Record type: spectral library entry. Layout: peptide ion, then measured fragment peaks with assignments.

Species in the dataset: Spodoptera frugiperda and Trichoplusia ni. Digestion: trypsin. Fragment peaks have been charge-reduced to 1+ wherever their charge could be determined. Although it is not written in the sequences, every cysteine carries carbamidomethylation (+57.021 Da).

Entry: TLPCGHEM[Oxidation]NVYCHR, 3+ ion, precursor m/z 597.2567
110.0717 = 16.66 "H immonium"
115.0870 = 5.50
129.1025 = 7.09
130.0867 = 2.89
133.0433 = 1.91 "C(cam) immonium"
136.0760 = 7.67 "Y immonium"
142.1228 = 3.70
143.1179 = 5.34
147.1129 = 4.61
166.0612 = 2.08
167.0933 = 2.23 "internal GH-CO"
169.1337 = 1.99
175.1192 = 18.05 "y(1)"
181.1091 = 3.01
187.1443 = 100.00 "a(2)"
192.0768 = 3.70
195.0891 = 4.67 "internal GH"
209.1036 = 11.80
215.1392 = 11.22 "b(2)"
230.0960 = 6.40 "internal PC-CO"
258.0908 = 7.67 "internal PC"
267.1096 = 2.04 "internal HE"
312.1782 = 5.65 "y(2)"
315.1115 = 3.54 "internal PCG"
324.1311 = 2.01 "internal GHE"
355.1187 = 3.06 "internal CGH"
424.1763 = 4.69
452.1709 = 6.04 "internal PCGH"
472.2087 = 11.24 "y(3)"
484.1600 = 1.92 "internal CGHE"
553.2200 = 3.23
569.3053 = 6.97
581.2125 = 8.47 "internal PCGHE"
631.2689 = 2.00 "y(9)++"
635.2718 = 25.66 "y(4)"
645.2540 = 2.41
664.2507 = 4.25
728.2496 = 4.35 "internal PCGHEM[Oxidation]"
734.3407 = 4.90 "y(5)"
778.2919 = 6.98
814.2972 = 2.76
842.2886 = 11.32
848.3810 = 8.59 "y(6)"
849.3597 = 2.64
877.3599 = 2.24
913.3629 = 4.80
931.4203 = 10.72 "y(7)-CH4SO"
941.3701 = 1.98
985.4849 = 3.31
995.4137 = 2.92 "y(7)"
1060.4647 = 9.31 "y(8)-CH4SO"
1124.4601 = 3.33 "y(8)"
1197.5212 = 7.51 "y(9)-CH4SO"
1254.5427 = 9.25 "y(10)-CH4SO"
1262.5239 = 2.42
1318.5402 = 5.61
1397.5500 = 5.96
1414.5735 = 10.42 "y(11)-CH4SO"
1460.5449 = 2.73
1478.5754 = 9.30 "b(12)"
1493.6022 = 4.88
1511.6259 = 25.15 "y(12)-CH4SO"
1558.6003 = 2.58 "y(12)-NH3"
1575.6239 = 15.70 "y(12)"
Assignment confidence: near certain, 99%

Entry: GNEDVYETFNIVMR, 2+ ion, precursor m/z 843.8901
110.0715 = 11.28
120.0810 = 60.79 "F immonium"
127.0503 = 11.46
136.0757 = 20.69 "Y immonium"
143.1179 = 14.71
147.1128 = 9.09
155.0450 = 16.81 "b(2)-NH3"
169.1335 = 12.96
171.1128 = 25.44
172.0716 = 42.16 "b(2)"
175.1189 = 41.36 "y(1)"
197.1284 = 11.68
201.1231 = 6.90
215.1030 = 5.50 "internal DV"
219.1490 = 18.82
226.1182 = 6.23
227.0663 = 5.45 "internal ED-H2O"
229.1175 = 6.28
233.1315 = 32.25
243.1339 = 9.24
244.0928 = 9.17 "internal NE"
245.0762 = 12.41 "internal ED"
247.1443 = 11.55
261.1258 = 30.18
273.1598 = 11.94
274.1873 = 14.10
284.0875 = 21.78 "b(3)-NH3"
298.1394 = 8.37
301.1141 = 13.55 "b(3)"
306.1592 = 13.28 "y(2)"
318.1813 = 30.27
326.1703 = 10.08
327.1298 = 6.05
359.1191 = 6.29 "internal NED"
362.1698 = 28.98
376.1485 = 5.69
381.1037 = 11.58
390.1660 = 22.12
399.1143 = 18.95 "b(4)-NH3"
403.2299 = 15.27
405.2279 = 16.52 "y(3)"
416.1407 = 16.78 "b(4)"
470.1873 = 9.38
487.2134 = 5.59 "a(5)"
515.2089 = 5.61 "b(5)"
518.3185 = 6.27
529.3364 = 5.68
632.3546 = 11.38 "y(5)"
779.4250 = 18.86 "y(6)"
880.4699 = 43.21 "y(7)"
908.4749 = 5.59
914.4932 = 88.28
991.5002 = 8.81 "y(8)-H2O"
1009.5128 = 48.14 "y(8)"
1025.5273 = 6.35
1037.5106 = 7.43
1043.5361 = 21.84
1064.6364 = 6.60
1156.6196 = 18.42
1172.5762 = 100.00 "y(9)"
1271.6462 = 45.70 "y(10)"
1297.6632 = 5.97
1370.7137 = 8.97
1386.6709 = 13.90 "y(11)"
Assignment confidence: near certain, 99%

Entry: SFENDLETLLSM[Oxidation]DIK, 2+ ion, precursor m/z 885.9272
110.0715 = 3.64
120.0810 = 30.93 "F immonium"
129.1024 = 10.50 "y(1)-H2O"
130.0863 = 9.76 "y(1)-NH3"
136.0757 = 10.32
147.1128 = 19.59 "y(1)"
157.0610 = 3.67
162.0913 = 4.53
175.1187 = 7.71
201.1235 = 12.24 "internal LS"
207.1128 = 100.00 "a(2)"
215.1392 = 5.08 "internal TL"
216.0987 = 3.26 "internal EN-CO"
226.0825 = 10.51 "internal EN-H2O"
229.1169 = 4.63 "internal DL"
230.0774 = 10.17 "internal ND"
235.1076 = 37.65 "b(2)"
243.1332 = 5.21 "internal LE"
244.0929 = 5.57 "internal EN"
249.1237 = 3.86 "internal FE-CO"
260.1969 = 21.19 "y(2)"
275.1751 = 4.41
277.1185 = 7.84 "internal FE"
286.1040 = 3.84
287.0992 = 9.66
326.1718 = 5.00 "internal LET-H2O"
341.1094 = 13.61 "internal END-H2O"
341.1465 = 3.52
343.1619 = 6.59 "internal NDL"
344.1820 = 5.15 "internal LET"
346.1404 = 3.80 "b(3)-H2O"
350.1011 = 9.60 "internal SM[Oxidation]D"
359.1193 = 11.58 "internal END"
364.1490 = 9.53 "b(3)"
375.2244 = 10.09 "y(3)"
391.1617 = 4.06 "internal FEN"
399.1879 = 4.98
427.1838 = 5.06
429.1387 = 4.36
458.2601 = 7.18 "y(4)-CH4SO"
463.1862 = 8.48 "internal LSM[Oxidation]D"
506.1844 = 5.22 "internal FEND"
522.2592 = 9.63 "y(4)"
545.2941 = 23.39 "y(5)-CH4SO"
558.1810 = 4.35
575.2151 = 3.58 "b(5)-H2O"
576.1943 = 6.83 "b(5)-NH3"
593.2167 = 5.65 "b(5)"
609.2900 = 34.30 "y(5)"
658.3774 = 13.59 "y(6)-CH4SO"
659.3915 = 4.11
661.2863 = 3.71
722.3737 = 21.20 "y(6)"
771.4588 = 9.78 "y(7)-CH4SO"
835.4619 = 10.36 "y(7)"
872.5083 = 21.11 "y(8)-CH4SO"
936.5062 = 20.65 "y(8)"
983.5360 = 6.10
1001.5516 = 19.13 "y(9)-CH4SO"
1047.5348 = 3.68 "y(9)-H2O"
1065.5480 = 17.22 "y(9)"
1114.6356 = 9.40 "y(10)-CH4SO"
1178.6351 = 6.35 "y(10)"
1343.7126 = 3.65 "y(12)-CH4SO"
Assignment confidence: near certain, 99%

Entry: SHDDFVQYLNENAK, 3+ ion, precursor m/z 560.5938
110.0716 = 32.25 "H immonium"
120.0811 = 51.90 "F immonium"
127.0867 = 5.83
128.1073 = 8.98
129.1024 = 46.34 "y(1)-H2O"
130.0865 = 27.64 "y(1)-NH3"
136.0758 = 100.00 "Y immonium"
147.1129 = 41.02 "y(1)"
155.0816 = 24.68
157.1336 = 12.65
172.0867 = 5.83
173.1287 = 17.36
175.0866 = 13.59
175.1191 = 18.91
183.0558 = 40.87
183.0766 = 7.04
183.1130 = 7.58
183.1491 = 12.10
187.1440 = 6.81
193.0972 = 11.06
199.1806 = 8.33
200.1029 = 19.82
201.1234 = 16.08 "y(2)-NH3"
204.1347 = 5.67
211.1440 = 8.07
215.1388 = 7.40
221.1281 = 11.94
225.0986 = 10.64 "b(2)"
228.1349 = 6.13
229.1173 = 9.03
235.1202 = 7.48
249.0987 = 5.71
251.1030 = 33.91
254.1497 = 10.66
258.1450 = 19.31
262.1405 = 15.42
275.1714 = 7.09
299.1395 = 8.42
315.1669 = 7.40 "y(3)-NH3"
365.2192 = 8.87
383.1951 = 6.30
448.2173 = 7.28
455.1522 = 11.67 "b(4)"
457.2190 = 6.42
489.2307 = 7.43
521.2698 = 5.73
574.2256 = 7.26 "a(5)"
575.2820 = 12.22 "y(5)"
594.2621 = 11.32
602.2198 = 25.22 "b(5)"
608.1981 = 5.81
613.3333 = 8.26
641.4012 = 9.67
688.3644 = 9.21 "y(6)"
701.2894 = 11.49 "b(6)"
726.4172 = 11.38
741.3282 = 10.95
767.4063 = 6.53
817.4723 = 7.35
842.3806 = 18.08
851.4290 = 8.25 "y(7)"
957.5100 = 9.79
1021.4918 = 5.93
1119.6246 = 12.22
Assignment confidence: near certain, 99%

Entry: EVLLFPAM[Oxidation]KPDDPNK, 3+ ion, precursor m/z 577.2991
110.0716 = 6.67
120.0810 = 53.52 "F immonium"
129.1024 = 38.48 "y(1)-H2O"
130.0864 = 11.67 "y(1)-NH3"
136.0757 = 7.84
138.0913 = 4.97
141.1022 = 11.74 "internal PA-CO"
147.1128 = 19.17 "y(1)"
156.1019 = 7.59
169.0972 = 15.20 "internal PA"
173.1286 = 5.00
183.1129 = 38.09
187.1440 = 5.15
199.1806 = 30.62 "internal LL-CO"
201.1234 = 98.58 "a(2)"
211.1076 = 13.11 "b(2)-H2O"
212.1029 = 19.82 "internal PN"
212.1385 = 8.98
217.1335 = 8.83 "internal FP-CO"
226.1186 = 4.53
227.1754 = 25.46 "internal LL"
229.1182 = 39.82 "b(2)"
230.1176 = 5.40
233.1648 = 16.06
235.1072 = 4.50
244.1293 = 4.61 "y(2)-NH3"
245.1287 = 7.37 "internal FP"
252.1340 = 6.66
261.1566 = 20.59 "y(2)"
265.1548 = 5.87
276.1376 = 10.45 "internal M[Oxidation]K"
296.1967 = 4.31
316.1335 = 18.64 "internal PAM[Oxidation]"
324.1920 = 26.32 "b(3)-H2O"
328.1134 = 5.63 "internal PDD"
340.1979 = 6.00 "y(3)-H2O"
341.1808 = 9.86 "y(3)-NH3"
342.2035 = 9.94 "b(3)"
358.2084 = 100.00 "y(3)"
380.2293 = 8.03
409.2809 = 5.08
437.2764 = 4.48 "b(4)-H2O"
444.2271 = 13.09 "internal PAM[Oxidation]K"
456.2091 = 9.36 "y(4)-NH3"
473.2356 = 10.93 "y(4)"
592.3053 = 4.61
603.2427 = 5.84
656.3049 = 5.05 "internal PAM[Oxidation]KPD"
674.2817 = 5.89
685.3148 = 40.48 "y(6)"
707.3354 = 26.03
771.3323 = 30.71
813.4109 = 10.61 "y(7)"
854.4031 = 10.89
896.4491 = 7.79 "y(8)-CH4SO"
918.4057 = 12.90
960.4454 = 9.76 "y(8)"
967.4829 = 8.25 "y(9)-CH4SO"
1031.4817 = 13.62 "y(9)"
1064.5366 = 46.51 "y(10)-CH4SO"
1128.5344 = 63.48 "y(10)"
1152.6592 = 9.45
1211.6075 = 10.96 "y(11)-CH4SO"
1275.6019 = 16.98 "y(11)"
Assignment confidence: near certain, 99%